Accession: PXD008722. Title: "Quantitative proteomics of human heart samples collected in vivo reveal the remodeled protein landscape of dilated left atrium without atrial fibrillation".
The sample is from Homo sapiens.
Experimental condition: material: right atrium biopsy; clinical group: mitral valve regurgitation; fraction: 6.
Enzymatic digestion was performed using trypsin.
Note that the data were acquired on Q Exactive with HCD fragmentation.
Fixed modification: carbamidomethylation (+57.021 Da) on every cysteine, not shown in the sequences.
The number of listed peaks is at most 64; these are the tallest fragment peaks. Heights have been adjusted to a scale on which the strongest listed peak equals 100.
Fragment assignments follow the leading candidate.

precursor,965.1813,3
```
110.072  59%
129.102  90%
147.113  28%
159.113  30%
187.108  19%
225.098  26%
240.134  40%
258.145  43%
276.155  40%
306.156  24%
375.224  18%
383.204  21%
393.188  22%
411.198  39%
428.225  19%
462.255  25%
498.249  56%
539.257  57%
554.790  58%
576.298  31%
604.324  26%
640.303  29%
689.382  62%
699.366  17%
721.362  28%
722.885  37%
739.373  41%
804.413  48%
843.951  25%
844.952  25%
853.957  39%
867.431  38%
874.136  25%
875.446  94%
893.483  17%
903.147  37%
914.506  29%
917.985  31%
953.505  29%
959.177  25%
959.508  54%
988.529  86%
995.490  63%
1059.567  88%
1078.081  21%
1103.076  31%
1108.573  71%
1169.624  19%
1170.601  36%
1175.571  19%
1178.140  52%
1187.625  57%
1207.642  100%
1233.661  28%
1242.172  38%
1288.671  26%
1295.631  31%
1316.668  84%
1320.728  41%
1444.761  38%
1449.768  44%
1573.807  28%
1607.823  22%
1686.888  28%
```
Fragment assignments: {"y1": 147.11, "y2": 276.16, "y3": 375.22, "y4": 462.26, "y5": 576.30, "y6": 689.38, "y7": 804.41, "y8": 875.45, "y9": 988.53, "y10": 1059.57, "y11": 1187.63, "y12": 1316.67, "y13": 1444.76, "y13 2+": 722.89, "y14": 1573.81, "y15": 1686.89, "y15 2+": 843.95, "y16 2+": 893.48, "y19 2+": 1078.08, "y21 2+": 1178.14, "y22 2+": 1242.17, "y23 3+": 874.14, "y24 3+": 903.15, "b2": 187.11, "b4": 411.20, "b5": 539.26, "b6": 640.30, "b7": 739.37, "b8": 867.43, "b9": 995.49, "b9 2+": 498.25, "b10": 1108.57, "b10 2+": 554.79, "b11": 1207.64, "b11 2+": 604.32, "b12": 1320.73, "b13": 1449.77, "b15 2+": 853.96, "b16 2+": 917.99, "b17 2+": 953.51, "b20 2+": 1103.08, "y1-H2O": 129.10, "y2-H2O": 258.15, "y11-H2O": 1169.62, "y11-NH3": 1170.60, "y22-NH3 2+": 1233.66, "b4-H2O": 393.19, "b7-H2O": 721.36, "b15-H2O 2+": 844.95, "a2": 159.11, "a4": 383.20, "p-H2O 3+": 959.18, "p-NH3 3+": 959.51, "internal SH": 225.10, "imm(H)": 110.07}
Peptide call: SVSHQTVQQLVLEKEQALADLNSVEK
P(correct): 99%
Also possible: nothing close
Mods: none | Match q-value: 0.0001 | Protein: Transforming acidic coiled-coil-containing protein 2 (TACC2, O95359) | Observed mass: 2892.522 Da | Stretches of unproven order: S1-V2